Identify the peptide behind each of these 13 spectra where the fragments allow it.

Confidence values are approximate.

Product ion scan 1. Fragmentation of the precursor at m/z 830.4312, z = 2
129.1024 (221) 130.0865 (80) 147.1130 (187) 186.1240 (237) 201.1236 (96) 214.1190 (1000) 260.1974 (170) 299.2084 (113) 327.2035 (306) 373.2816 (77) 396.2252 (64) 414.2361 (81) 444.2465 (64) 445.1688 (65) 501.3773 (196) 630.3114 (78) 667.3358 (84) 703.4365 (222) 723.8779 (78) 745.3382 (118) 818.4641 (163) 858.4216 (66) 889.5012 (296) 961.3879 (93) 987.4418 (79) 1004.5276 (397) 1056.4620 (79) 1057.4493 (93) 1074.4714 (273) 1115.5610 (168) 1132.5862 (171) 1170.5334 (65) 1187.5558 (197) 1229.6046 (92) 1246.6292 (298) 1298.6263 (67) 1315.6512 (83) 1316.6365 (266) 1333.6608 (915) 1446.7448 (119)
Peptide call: [Acetyl]-GIISNQDADSDKIIK via the M+1 peak
Certainty: highly likely, 90%
Ion assignments:
ion	m/z
y1-H2O	129.1024
y1-NH3	130.0865
y1	147.1130
int(IS)	201.1236
y2	260.1974
y3	373.2816
int(SDKI)	444.2465
int(SNQD)	445.1688
y4	501.3773
y12(2+)	667.3358
y6	703.4365
y13(2+)	723.8779
y7	818.4641
y8	889.5012
y9	1004.5276
y10-NH3	1115.5610
y10	1132.5862
y11-NH3	1229.6046
y11	1246.6292
y12-H2O	1315.6512
y12-NH3	1316.6365
y12	1333.6608
y13	1446.7448

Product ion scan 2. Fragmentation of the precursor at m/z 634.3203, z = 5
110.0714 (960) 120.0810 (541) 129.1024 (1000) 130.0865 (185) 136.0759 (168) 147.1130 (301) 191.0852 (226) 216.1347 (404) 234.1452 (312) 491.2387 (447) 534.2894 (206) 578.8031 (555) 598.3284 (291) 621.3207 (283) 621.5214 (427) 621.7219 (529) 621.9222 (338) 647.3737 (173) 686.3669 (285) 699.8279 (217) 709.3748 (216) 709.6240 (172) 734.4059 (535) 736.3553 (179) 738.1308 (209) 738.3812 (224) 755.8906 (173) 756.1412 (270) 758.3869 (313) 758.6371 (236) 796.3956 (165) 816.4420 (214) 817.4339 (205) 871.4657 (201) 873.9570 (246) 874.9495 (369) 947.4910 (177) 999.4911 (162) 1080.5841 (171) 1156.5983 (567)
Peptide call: unidentified

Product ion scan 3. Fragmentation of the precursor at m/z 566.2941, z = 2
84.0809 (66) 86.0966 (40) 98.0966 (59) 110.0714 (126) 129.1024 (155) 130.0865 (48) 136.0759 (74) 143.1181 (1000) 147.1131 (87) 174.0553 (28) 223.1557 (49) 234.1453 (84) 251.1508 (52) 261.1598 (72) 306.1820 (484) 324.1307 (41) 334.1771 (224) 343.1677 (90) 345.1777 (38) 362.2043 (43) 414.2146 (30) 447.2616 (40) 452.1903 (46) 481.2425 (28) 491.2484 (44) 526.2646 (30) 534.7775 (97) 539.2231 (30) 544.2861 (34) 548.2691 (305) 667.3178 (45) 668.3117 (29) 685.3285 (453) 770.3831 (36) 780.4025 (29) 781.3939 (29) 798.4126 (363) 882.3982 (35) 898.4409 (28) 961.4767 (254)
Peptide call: unassigned

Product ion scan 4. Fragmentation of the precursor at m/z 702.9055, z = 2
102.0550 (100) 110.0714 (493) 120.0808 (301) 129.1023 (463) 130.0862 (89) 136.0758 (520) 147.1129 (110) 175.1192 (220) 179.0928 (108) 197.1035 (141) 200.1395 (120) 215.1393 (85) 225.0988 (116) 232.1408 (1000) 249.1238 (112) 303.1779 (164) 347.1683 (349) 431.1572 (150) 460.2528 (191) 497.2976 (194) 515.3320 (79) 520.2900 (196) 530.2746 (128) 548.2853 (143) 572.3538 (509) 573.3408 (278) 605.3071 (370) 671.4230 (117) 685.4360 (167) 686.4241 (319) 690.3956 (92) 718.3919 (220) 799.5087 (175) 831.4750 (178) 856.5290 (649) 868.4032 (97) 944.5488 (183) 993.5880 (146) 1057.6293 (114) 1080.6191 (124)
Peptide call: [Gln->pyro-Glu]-QIVSHGIIILN[Deamidated]GR via the M+1 peak
Certainty: almost certain, 99%
Ion assignments:
ion	m/z
Imm-H	110.0714
y1	175.1192
int(SH-CO)	197.1035
int(SH)	225.0988
y2	232.1408
y3	347.1683
y4	460.2528
y9(2+)	497.2976
a5	520.2900
b5-H2O	530.2746
b5	548.2853
y5	573.3408
b6	605.3071
y6	686.4241
a7	690.3956
b7	718.3919
y7	799.5087
b8	831.4750
y8	856.5290
y9	993.5880
y10	1080.6191

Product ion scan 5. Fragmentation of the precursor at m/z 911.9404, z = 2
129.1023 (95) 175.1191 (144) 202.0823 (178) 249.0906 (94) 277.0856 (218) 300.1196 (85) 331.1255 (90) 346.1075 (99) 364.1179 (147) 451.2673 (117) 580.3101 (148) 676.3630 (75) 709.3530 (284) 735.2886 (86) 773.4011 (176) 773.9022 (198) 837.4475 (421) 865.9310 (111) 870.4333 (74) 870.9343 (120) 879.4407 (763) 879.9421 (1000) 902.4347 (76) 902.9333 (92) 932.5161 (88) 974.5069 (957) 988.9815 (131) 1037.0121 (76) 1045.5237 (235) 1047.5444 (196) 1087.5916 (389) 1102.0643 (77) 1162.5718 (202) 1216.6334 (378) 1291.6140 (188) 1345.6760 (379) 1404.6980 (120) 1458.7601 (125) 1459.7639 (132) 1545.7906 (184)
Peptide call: M[Oxidation]ESLEEIHKEEYLR via the M+1 peak
Certainty: almost certain, 99%
Ion assignments:
ion	m/z
y1	175.1191
a2	249.0906
b2	277.0856
b3-CH4SO	300.1196
b3-H2O	346.1075
b3	364.1179
y3	451.2673
y4	580.3101
y5	709.3530
b6	735.2886
y12(2+)	773.4011
y12(2+) iso1	773.9022
y6	837.4475
precursor-CH4SO(2+)	879.4407
precursor-CH4SO(2+) iso1	879.9421
precursor-H2O(2+)	902.4347
precursor-NH3(2+)	902.9333
y7	974.5069
y8	1087.5916
y9	1216.6334
y10	1345.6760
y11	1458.7601
y11 iso1	1459.7639
y12	1545.7906

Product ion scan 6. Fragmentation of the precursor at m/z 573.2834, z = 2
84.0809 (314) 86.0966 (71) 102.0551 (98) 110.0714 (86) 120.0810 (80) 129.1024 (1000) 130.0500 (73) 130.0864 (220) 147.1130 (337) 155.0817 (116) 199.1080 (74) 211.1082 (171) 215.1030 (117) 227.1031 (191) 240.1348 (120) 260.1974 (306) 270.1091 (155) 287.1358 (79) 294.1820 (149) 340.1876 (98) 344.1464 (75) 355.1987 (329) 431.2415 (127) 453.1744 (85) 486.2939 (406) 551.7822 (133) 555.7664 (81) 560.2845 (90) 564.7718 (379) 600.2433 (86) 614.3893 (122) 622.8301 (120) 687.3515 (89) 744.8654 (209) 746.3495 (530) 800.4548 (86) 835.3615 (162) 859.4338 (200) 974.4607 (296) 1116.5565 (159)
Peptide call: none found

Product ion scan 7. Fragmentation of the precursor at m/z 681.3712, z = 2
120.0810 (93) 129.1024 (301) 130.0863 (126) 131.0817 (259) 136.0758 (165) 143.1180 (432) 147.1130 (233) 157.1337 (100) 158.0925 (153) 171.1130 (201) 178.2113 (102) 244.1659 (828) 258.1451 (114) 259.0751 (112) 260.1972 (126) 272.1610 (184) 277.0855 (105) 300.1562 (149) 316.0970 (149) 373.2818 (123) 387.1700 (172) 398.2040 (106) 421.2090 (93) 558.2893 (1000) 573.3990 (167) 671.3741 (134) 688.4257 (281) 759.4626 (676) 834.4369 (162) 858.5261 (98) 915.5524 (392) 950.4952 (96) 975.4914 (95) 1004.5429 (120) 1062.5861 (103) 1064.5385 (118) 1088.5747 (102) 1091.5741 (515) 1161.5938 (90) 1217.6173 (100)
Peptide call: GIEM[Oxidation]GVAN[Deamidated]SILIK
Certainty: almost certain, 99%
Ion assignments:
ion	m/z
y1-H2O	129.1024
y1-NH3	130.0863
a2	143.1180
y1	147.1130
b2	171.1130
y2	260.1972
a3	272.1610
b3	300.1562
y3	373.2818
y5	573.3990
y6	688.4257
y7	759.4626
y8	858.5261
y9	915.5524
y10	1062.5861

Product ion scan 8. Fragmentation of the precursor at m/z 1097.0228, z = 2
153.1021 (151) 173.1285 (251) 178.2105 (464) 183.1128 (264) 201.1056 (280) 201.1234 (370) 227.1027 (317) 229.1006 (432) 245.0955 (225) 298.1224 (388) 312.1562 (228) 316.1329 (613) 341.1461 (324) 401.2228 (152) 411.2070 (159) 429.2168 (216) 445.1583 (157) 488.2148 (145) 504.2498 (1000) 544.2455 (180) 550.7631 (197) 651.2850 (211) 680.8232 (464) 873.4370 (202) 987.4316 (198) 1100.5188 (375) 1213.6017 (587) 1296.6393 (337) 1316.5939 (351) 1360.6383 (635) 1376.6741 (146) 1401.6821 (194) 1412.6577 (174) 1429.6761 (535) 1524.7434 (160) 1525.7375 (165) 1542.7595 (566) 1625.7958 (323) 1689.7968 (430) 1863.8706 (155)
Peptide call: no peptide assigned

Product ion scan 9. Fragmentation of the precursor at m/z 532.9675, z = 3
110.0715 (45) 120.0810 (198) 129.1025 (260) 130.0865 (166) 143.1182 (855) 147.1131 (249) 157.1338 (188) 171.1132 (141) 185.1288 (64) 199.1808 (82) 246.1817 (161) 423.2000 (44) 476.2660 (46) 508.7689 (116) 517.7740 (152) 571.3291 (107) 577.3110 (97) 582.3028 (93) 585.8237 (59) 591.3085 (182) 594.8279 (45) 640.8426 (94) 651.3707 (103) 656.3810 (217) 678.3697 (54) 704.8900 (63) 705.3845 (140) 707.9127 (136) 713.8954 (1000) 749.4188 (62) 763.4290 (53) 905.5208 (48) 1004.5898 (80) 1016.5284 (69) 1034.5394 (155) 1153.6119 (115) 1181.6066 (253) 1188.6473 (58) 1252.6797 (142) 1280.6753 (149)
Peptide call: AVN[Deamidated]GLHVRPASTFVK
Certainty: almost certain, 99%
Ion assignments:
ion	m/z
Imm-H	110.0715
Imm-F	120.0810
y1-H2O	129.1025
y1-NH3	130.0865
a2	143.1182
y1	147.1131
b2	171.1132
y2	246.1817
int(N[Deamidated]GLH)	423.2000
y13(3+)	476.2660
y10(2+)	571.3291
y12(2+)	656.3810
y13-H2O(2+)	704.8900
y13-NH3(2+)	705.3845
y13(2+)	713.8954
y7	749.4188
y14(2+)	763.4290
y8	905.5208
y9	1004.5898

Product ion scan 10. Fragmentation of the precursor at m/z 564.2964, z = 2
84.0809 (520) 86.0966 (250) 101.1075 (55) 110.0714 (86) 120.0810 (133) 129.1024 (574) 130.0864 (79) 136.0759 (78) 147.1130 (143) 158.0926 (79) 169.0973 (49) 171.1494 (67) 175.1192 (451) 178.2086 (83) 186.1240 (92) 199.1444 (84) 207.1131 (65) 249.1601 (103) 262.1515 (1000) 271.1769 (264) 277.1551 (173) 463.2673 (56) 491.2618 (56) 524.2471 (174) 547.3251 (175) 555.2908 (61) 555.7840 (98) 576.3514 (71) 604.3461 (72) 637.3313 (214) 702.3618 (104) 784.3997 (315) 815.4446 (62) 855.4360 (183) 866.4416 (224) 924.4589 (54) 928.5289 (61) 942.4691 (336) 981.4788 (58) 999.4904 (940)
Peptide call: KGSAFIFN[Deamidated]SR
Certainty: almost certain, 99%
Ion assignments:
ion	m/z
Imm-K-NH3	84.0809
Imm-L/I	86.0966
a1	101.1075
Imm-F	120.0810
y1-NH3	158.0926
b2-NH3	169.0973
y1	175.1192
b2	186.1240
y2	262.1515
a5	463.2673
b5	491.2618
y4	524.2471
precursor-H2O(2+)	555.2908
precursor-NH3(2+)	555.7840
a6	576.3514
b6	604.3461
y5	637.3313
y6	784.3997
y7	855.4360
b8	866.4416
y8-H2O	924.4589
y8	942.4691
y9-H2O	981.4788
y9	999.4904

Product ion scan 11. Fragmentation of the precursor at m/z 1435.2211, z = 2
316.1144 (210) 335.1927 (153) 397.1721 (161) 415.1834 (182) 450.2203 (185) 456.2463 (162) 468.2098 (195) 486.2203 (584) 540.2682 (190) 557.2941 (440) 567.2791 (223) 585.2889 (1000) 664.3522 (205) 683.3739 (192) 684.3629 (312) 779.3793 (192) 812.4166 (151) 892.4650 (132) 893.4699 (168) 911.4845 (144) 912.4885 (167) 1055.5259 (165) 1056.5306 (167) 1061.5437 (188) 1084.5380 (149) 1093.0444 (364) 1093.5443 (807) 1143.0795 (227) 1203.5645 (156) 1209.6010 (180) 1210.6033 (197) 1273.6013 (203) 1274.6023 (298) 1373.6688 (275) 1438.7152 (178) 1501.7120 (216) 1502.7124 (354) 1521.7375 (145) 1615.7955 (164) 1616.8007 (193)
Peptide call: none found

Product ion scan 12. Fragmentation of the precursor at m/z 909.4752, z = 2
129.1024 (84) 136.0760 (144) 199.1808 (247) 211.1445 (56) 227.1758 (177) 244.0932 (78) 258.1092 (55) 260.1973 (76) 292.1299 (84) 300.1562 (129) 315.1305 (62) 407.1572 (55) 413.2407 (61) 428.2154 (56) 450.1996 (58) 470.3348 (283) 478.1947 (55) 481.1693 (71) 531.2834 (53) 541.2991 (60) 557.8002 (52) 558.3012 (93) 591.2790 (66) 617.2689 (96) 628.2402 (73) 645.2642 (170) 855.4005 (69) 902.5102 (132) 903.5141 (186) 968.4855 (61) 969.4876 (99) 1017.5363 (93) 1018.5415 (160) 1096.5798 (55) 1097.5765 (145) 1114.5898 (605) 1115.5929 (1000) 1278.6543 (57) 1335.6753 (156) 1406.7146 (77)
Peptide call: LLADAGYPN[Deamidated]GNNFPLLK
Certainty: highly likely, 85%
Also possible: LLADAGYPNGN[Deamidated]NFPLLK, less likely, 5%; LLADAGYPNGNN[Deamidated]FPLLK, less likely, 5%
Ion assignments, assuming the first:
ion	m/z
y1-H2O	129.1024
Imm-Y	136.0760
a2	199.1808
b2	227.1758
int(DAG)	244.0932
int(ADA)	258.1092
y2	260.1973
int(AGY)	292.1299
int(LAD)	300.1562
int(ADAG)	315.1305
int(DAGY)	407.1572
b4	413.2407
y4	470.3348
b6	541.2991
y10(2+)	557.8002
int(PN[Deamidated]GNNF)	645.2642
y8	902.5102
y9	1017.5363
y10	1114.5898

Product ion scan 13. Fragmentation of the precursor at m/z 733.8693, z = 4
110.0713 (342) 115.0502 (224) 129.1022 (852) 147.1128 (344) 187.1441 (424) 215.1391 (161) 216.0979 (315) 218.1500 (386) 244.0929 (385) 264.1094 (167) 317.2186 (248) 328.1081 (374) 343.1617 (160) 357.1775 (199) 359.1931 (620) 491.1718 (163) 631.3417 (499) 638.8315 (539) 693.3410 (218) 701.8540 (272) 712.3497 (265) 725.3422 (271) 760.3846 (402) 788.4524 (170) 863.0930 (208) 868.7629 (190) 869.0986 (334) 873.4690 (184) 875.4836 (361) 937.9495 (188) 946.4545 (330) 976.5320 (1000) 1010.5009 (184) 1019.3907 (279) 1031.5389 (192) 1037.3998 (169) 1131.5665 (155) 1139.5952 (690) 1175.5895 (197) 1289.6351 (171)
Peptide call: none found

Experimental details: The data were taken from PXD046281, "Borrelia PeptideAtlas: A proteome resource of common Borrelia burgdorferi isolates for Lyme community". The material is from Borreliella burgdorferi. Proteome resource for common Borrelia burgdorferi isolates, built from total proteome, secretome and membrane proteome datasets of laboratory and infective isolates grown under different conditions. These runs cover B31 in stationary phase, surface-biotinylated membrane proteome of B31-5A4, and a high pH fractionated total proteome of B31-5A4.